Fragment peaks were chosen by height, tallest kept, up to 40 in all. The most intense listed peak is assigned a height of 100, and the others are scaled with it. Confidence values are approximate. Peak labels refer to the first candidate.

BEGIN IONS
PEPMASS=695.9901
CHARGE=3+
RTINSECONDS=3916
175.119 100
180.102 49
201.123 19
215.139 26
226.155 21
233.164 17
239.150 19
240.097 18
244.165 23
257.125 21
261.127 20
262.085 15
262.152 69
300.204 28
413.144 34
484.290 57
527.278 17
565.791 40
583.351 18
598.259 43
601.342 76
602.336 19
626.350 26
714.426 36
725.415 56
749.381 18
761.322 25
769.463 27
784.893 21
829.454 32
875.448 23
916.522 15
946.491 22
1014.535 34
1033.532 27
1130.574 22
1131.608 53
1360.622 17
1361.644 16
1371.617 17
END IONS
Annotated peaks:
175.119 y1+
262.152 y2+
413.144 y3+
598.259 y5+
761.322 y6+
215.139 a2+
Candidate peptides:
1) ELAQQVQQVADDYGKC(+47.98)SR	0.40
2) something unlisted	0.60
Observed mass: 2084.948 Da

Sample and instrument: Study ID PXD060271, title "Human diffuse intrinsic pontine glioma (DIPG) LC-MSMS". The material is from Homo sapiens. Whole cell lysates pulled down with anti-Flag affinity gel; eluates run on SDS-PAGE, Coomassie-stained, all bands excised and in-gel digested; LC-MS/MS on Q Exactive HF; proteins searched against human UniProt at 1% FDR. Experimental condition: material: cells; extract: anti-Flag immunoprecipitation. The digest was prepared with trypsin. Instrument used: Q Exactive HF. Fragmentation used: HCD.